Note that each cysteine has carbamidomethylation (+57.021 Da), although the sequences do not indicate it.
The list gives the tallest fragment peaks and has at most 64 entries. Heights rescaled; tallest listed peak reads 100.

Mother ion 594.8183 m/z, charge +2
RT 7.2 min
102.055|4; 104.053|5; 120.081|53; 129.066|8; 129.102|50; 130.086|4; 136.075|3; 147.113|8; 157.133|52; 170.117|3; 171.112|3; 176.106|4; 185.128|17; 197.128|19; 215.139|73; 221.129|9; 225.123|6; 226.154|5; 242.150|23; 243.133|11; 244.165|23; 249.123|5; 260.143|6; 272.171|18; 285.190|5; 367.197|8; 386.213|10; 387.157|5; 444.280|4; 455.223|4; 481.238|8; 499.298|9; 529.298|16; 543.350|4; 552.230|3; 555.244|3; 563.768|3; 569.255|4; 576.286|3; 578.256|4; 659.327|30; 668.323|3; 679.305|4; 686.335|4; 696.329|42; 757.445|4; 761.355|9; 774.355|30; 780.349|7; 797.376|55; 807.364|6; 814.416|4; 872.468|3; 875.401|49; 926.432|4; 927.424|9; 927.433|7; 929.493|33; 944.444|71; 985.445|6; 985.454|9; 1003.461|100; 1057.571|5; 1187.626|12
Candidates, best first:
* MKGDVDVSLPK	90%
Formula: C51H89N13O17S | Theoretical neutral mass: 1187.6220 Da | Precursor mass error: +0.0 ppm | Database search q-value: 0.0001 | Order not fixed by the main ion series: V5-D6, S8-L9
Peaks accounted for:
102.055|4 <n/a>; 104.053|5 <imm. M>; 120.081|53 <n/a>; 129.066|8 <n/a>; 129.102|50 <y1-H2O+>; 130.086|4 <y1-NH3+>; 136.075|3 <n/a>; 147.113|8 <y1+>; 157.133|52 <n/a>; 170.117|3 <n/a>; 171.112|3 <n/a>; 176.106|4 <n/a>; 185.128|17 <n/a>; 197.128|19 <n/a>; 215.139|73 <n/a>; 221.129|9 <n/a>; 225.123|6 <n/a>; 226.154|5 <y2-H2O+>; 242.150|23 <n/a>; 243.133|11 <n/a>; 244.165|23 <y2+>; 249.123|5 <n/a>; 260.143|6 <b2+>; 272.171|18 <n/a>; 285.190|5 <n/a>; 367.197|8 <n/a>; 386.213|10 <n/a>; 387.157|5 <n/a>; 444.280|4 <y4+>; 455.223|4 <n/a>; 481.238|8 <n/a>; 499.298|9 <n/a>; 529.298|16 <y10++>; 543.350|4 <y5+>; 552.230|3 <n/a>; 555.244|3 <n/a>; 563.768|3 <n/a>; 569.255|4 <n/a>; 576.286|3 <n/a>; 578.256|4 <n/a>; 659.327|30 <n/a>; 668.323|3 <n/a>; 679.305|4 <n/a>; 686.335|4 <n/a>; 696.329|42 <n/a>; 757.445|4 <y7+>; 761.355|9 <n/a>; 774.355|30 <n/a>; 780.349|7 <n/a>; 797.376|55 <n/a>; 807.364|6 <n/a>; 814.416|4 <n/a>; 872.468|3 <y8+>; 875.401|49 <n/a>; 926.432|4 <n/a>; 927.424|9 <n/a>; 927.433|7 <n/a>; 929.493|33 <y9+>; 944.444|71 <n/a>; 985.445|6 <n/a>; 985.454|9 <n/a>; 1003.461|100 <n/a>; 1057.571|5 <n/a>; 1187.626|12 <n/a>

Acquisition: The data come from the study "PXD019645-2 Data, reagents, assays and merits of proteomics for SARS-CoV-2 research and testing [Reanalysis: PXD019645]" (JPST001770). Digestion enzyme: trypsin. What were the spectra measured on? Orbitrap Fusion Lumos.